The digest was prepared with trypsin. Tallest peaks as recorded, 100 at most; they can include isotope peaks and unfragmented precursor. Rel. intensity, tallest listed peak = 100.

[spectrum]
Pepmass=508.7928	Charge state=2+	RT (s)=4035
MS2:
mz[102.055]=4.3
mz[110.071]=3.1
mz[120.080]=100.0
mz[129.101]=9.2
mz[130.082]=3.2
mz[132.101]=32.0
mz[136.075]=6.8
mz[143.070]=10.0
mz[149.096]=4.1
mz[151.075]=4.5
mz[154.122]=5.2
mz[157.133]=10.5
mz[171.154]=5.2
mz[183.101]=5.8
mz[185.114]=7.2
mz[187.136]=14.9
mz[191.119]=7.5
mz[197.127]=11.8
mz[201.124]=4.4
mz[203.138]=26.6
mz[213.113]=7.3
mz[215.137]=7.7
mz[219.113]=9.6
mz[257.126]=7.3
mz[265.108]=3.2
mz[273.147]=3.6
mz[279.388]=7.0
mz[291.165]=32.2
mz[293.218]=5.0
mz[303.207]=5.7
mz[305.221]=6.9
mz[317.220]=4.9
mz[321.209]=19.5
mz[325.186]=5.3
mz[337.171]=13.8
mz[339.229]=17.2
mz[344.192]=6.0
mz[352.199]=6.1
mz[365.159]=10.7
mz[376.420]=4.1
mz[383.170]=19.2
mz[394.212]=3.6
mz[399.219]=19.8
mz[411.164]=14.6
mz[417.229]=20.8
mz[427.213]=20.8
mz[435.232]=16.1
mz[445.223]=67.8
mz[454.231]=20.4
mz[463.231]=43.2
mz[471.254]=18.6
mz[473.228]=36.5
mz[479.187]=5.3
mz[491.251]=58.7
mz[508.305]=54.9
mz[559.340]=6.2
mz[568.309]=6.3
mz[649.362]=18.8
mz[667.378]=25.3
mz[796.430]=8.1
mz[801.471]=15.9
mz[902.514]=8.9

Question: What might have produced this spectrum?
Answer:
* QQLTPVFAL (confidence 99%)

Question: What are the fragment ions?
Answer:
132.101 y1
203.138 y2
257.126 b2
471.254 b4
568.309 b5
667.378 b6
352.199 b3-H2O
454.231 b4-NH3
649.362 b6-H2O
796.430 b7-H2O
120.080 imm(F)

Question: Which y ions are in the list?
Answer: y1 and y2.

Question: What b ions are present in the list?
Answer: b2, b4, b5 and b6.

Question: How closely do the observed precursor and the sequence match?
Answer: m/z calculated: 508.7924. Resulting error: +0.8 ppm.